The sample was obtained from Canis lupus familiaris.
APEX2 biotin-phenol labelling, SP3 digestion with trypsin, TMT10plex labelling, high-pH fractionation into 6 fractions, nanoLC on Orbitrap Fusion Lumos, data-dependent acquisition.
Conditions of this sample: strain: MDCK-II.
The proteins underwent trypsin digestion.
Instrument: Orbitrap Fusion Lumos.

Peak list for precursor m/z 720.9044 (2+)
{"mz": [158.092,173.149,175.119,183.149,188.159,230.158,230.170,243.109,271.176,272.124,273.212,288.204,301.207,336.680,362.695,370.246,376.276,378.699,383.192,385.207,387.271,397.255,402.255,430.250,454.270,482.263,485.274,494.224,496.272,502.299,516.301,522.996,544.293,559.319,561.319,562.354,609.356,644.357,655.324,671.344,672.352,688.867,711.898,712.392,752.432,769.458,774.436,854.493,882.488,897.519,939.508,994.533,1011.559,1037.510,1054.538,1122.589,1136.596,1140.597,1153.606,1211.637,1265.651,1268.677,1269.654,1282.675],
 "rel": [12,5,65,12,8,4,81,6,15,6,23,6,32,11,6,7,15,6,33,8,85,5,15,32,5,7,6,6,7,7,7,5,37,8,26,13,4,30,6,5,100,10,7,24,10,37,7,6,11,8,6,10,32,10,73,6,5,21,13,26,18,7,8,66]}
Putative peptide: (+229.16)-AENQPIGDVLR (99%)
Mods: a TMT 6/10/11-plex tag on the N-terminus
Molecular formula: C59[13C]4H106N17[15N]O20
Monoisotopic mass: 1439.7935 Da
Bond coverage: 9 of 10
Source protein: Leucine-rich PPR motif-containing protein, mitochondrial (LRPPRC, A0A8C0NJH3)
Organism: Canis lupus
Measured neutral mass: 1439.794 Da
Order not shown by the fragments: P5-I6
Fragment ions: 158.09 is y1-NH3 | 175.12 is y1 | 230.17 is intact tag | 243.11 is int(NQ) | 271.18 is y2-NH3 | 272.12 is int(GDV) | 273.21 is a1 | 288.20 is y2 | 301.21 is b1 | 370.25 is y3-NH3 | 383.19 is int(PIGD) | 385.21 is int(IGDV) | 387.27 is y3 | 402.26 is a2 | 430.25 is b2 | 482.26 is int(PIGDV) | 485.27 is y4-NH3 | 502.30 is y4 | 516.30 is a3 | 544.29 is b3 | 559.32 is y5 | 644.36 is a4 | 655.32 is b4-NH3 | 672.35 is b4 | 711.90 is prec-H2O++ | 712.39 is prec-NH3++ | 752.43 is y7-NH3 | 769.46 is y7 | 854.49 is a6 | 882.49 is b6 | 897.52 is y8 | 939.51 is b7 | 994.53 is y9-NH3 | 1011.56 is y9 | 1037.51 is b8-NH3 | 1054.54 is b8 | 1122.59 is y10-H2O | 1140.60 is y10 | 1153.61 is b9